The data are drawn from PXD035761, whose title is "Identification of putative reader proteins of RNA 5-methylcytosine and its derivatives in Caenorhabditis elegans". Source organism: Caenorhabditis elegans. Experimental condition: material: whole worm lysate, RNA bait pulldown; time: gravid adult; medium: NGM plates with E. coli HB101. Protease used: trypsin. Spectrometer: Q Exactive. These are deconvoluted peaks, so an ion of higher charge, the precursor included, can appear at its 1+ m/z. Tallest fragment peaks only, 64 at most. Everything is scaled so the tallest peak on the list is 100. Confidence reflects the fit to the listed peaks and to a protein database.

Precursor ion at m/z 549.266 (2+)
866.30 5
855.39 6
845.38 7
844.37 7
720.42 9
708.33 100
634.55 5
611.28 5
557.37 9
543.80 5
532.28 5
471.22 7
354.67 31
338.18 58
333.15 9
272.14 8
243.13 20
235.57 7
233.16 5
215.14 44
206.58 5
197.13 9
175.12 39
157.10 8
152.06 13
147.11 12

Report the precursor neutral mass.
1096.517 Da, i.e. (m/z − 1.00728) × 2.

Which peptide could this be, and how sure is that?
ELFPSADYR
Assignment confidence: 99%

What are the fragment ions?
175.12 -> y(1), 215.14 -> a(2), 243.13 -> b(2), 338.18 -> y(2), 354.67 -> y(6)²⁺, 708.33 -> y(6)

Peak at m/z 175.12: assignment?
That's y(1) at m/z 175.12, in other words the last residue (R), charge 1+.